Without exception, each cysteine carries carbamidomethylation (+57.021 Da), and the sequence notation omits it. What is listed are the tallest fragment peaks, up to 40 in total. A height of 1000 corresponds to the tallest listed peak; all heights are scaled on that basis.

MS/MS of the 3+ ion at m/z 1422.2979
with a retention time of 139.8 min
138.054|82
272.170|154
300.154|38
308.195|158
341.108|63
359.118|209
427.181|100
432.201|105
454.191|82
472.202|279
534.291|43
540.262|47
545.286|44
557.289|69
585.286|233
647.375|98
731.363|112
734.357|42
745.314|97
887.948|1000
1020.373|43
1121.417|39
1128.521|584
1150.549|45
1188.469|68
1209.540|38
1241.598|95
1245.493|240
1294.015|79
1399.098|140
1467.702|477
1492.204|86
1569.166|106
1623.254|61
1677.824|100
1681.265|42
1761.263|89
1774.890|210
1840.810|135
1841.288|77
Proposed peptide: DGGELLCCDTCPSSYHIHCLNPPLPEIPNGEWLCPR picked at isotope +1
Chance of being right: 0.85
Molecular formula: C182H275N51O58S5
Protein's organism: Homo sapiens
Precursor neutral mass: 4263.872 Da (M+1 peak)
Peaks accounted for:
| m/z | ion |
|---|---|
| 887.95 | y15++ |
| 1128.52 | y9+ |
| 1467.70 | y12+ |
| 472.20 | b5+ |
| 1245.49 | b21++ |
| 585.29 | b6+ |
| 1774.89 | y15+ |
| 359.12 | b4+ |
| 308.20 | int(PPL) |
| 272.17 | y2+ |
| 1399.10 | b24++ |
| 731.36 | y5+ |
| 432.20 | y3+ |
| 1677.82 | y14+ |
| 647.38 | int(PPLPEI) |
| 745.31 | b7+ |
| 1241.60 | y10+ |
| 1492.20 | y25++ |
| 454.19 | b5-H2O+ |
| 1294.02 | b22++ |
| 557.29 | a6+ |
| 1188.47 | b20++ |
| 341.11 | b4-H2O+ |
| 545.29 | y4+ |
| 534.29 | int(PPLPE) |
| 1020.37 | b9+ |
| 734.36 | y12++ |
| 1121.42 | b10+ |
| 300.15 | int(GEL) |

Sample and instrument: The analysed material came from Homo sapiens. Sample conditions: method: strong cation exchange fractionation; extract: strong cation exchange peptide fraction; fraction: SCX fraction X. Digest: trypsin. Frag. method: HCD.